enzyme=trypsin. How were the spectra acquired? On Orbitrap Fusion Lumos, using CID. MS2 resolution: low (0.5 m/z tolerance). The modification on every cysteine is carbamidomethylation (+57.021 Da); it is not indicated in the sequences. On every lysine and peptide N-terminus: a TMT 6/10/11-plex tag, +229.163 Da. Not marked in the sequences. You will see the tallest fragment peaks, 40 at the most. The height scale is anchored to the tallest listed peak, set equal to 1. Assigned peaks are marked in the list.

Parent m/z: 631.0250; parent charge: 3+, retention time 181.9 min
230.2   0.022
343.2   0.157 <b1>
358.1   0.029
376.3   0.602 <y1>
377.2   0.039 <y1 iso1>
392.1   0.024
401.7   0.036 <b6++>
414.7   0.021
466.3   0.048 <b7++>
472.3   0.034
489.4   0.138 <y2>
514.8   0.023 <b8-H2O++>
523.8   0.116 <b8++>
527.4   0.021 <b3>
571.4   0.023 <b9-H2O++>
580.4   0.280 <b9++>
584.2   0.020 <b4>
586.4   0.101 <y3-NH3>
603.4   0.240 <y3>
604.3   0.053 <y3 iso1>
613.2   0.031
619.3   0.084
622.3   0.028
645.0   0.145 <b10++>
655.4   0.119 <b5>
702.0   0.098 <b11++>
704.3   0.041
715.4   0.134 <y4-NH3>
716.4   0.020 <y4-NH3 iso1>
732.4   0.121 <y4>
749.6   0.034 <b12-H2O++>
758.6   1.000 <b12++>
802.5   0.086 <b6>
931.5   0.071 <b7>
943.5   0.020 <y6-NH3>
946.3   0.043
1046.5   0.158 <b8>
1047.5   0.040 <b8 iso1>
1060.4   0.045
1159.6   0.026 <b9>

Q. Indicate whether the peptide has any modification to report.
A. Modifications to report: none.

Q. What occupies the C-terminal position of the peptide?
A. Lysine, K.

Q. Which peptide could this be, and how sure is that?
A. IPSGAFEDLENLK (99%)

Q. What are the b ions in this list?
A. b1, b3, b4, b5, b6, b7, b8, b9, b10, b11 and b12.

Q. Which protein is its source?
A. Peroxidasin homolog (PXDN, Q92626), residues 101 to 113.

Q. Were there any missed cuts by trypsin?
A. Zero.